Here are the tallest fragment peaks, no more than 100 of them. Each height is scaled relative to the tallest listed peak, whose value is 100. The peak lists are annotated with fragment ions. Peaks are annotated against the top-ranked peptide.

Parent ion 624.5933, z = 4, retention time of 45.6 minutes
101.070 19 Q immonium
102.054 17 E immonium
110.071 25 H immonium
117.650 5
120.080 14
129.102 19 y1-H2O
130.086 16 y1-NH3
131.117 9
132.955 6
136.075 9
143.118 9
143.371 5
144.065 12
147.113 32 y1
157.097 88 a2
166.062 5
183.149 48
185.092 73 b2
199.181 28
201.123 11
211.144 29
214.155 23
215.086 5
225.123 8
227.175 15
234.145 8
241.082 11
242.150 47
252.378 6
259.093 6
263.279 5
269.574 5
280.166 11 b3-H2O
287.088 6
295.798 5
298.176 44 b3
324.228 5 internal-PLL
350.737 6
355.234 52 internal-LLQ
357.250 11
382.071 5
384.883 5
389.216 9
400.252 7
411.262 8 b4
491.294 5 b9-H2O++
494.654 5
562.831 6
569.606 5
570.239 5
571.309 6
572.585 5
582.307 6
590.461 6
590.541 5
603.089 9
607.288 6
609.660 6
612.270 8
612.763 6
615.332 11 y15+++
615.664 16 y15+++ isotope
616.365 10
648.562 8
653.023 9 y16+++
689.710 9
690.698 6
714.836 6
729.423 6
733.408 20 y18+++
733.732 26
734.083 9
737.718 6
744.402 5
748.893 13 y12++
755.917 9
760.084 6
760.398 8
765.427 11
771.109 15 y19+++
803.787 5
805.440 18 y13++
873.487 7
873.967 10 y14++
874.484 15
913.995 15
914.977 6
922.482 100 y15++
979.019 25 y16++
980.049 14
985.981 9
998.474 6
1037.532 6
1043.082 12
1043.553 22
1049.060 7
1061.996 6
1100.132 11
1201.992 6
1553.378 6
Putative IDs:
1. SPLLQLPHIEEDNLRRVSNHK (0.90)
Chemical formula: C108H179N35O33
Calculated mass: 2494.3405 Da
Precursor error: +1.5 ppm
Share of listed intensity explained: 47%
Species: Homo sapiens
Observed mass: 2494.344 Da

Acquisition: Sample: Homo sapiens. The digesting enzyme was trypsin. Fragmentation method: HCD.